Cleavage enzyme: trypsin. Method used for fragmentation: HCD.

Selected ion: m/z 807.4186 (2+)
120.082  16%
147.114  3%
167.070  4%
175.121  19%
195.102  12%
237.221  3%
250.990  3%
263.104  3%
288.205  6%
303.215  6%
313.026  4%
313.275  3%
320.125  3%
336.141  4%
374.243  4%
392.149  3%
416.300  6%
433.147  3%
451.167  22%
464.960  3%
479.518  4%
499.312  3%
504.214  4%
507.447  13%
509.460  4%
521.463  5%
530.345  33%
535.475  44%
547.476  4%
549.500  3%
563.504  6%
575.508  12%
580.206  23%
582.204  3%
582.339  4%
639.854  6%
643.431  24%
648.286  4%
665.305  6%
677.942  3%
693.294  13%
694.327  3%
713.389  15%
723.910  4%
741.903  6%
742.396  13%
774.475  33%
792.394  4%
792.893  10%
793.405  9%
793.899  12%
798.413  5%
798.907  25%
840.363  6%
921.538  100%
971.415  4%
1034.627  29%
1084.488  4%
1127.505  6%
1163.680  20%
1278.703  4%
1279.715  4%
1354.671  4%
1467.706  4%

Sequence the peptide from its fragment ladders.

Since the precursor at m/z 807.4186 has charge 2+, its neutral mass is 1612.823 Da.

Reading from the C-terminal end, the y series starts at water plus a proton (19.018):
y1 175.121: +156.103 = R
y2 303.215: +128.094 = K
y3 416.300: +113.085 = L/I
y4 530.345: +114.045 = N
y5 643.431: +113.086 = L/I
y6 774.475: +131.044 = M
y7 921.538: +147.063 = F
y8 1034.627: +113.089 = L/I
y9 1163.680: +129.053 = E
y10 1278.703: +115.023 = D
End of the y ladder to MH+: 335.13 = unidentified residues

Beginning at a proton (1.007), read the b ions from the N-terminus:
b 336.141: +335.134 = unidentified residues
b 451.167: +115.026 = D
b 580.206: +129.039 = E
b 693.294: +113.088 = L/I
b 840.363: +147.069 = F
b 971.415: +131.052 = M
b 1084.488: +113.073 = L/I

Partial sequence: [335.134]DELFMLNLKR. Any L could be I.

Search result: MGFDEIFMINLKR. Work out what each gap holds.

Gap 335.134 -> MGF (335.130)
Peptide mass: 1612.811 Da (calculated).

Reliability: 0.99
Ion assignments: 120.08 immonium F, 175.12 y1, 263.10 int FD, 303.22 y2, 320.13 int GFD, 336.14 b3, 392.15 int FDE, 416.30 y3, 451.17 b4, 530.35 y4, 580.21 b5, 582.34 y9++, 639.85 y10++, 643.43 y5, 665.31 a6, 693.29 b6, 713.39 y11++, 741.90 y12++, 774.48 y6, 798.41 prec-H2O++, 798.91 prec-NH3++, 840.36 b7, 921.54 y7, 971.42 b8, 1034.63 y8, 1084.49 b9, 1163.68 y9, 1278.70 y10, 1279.72 y10 M+1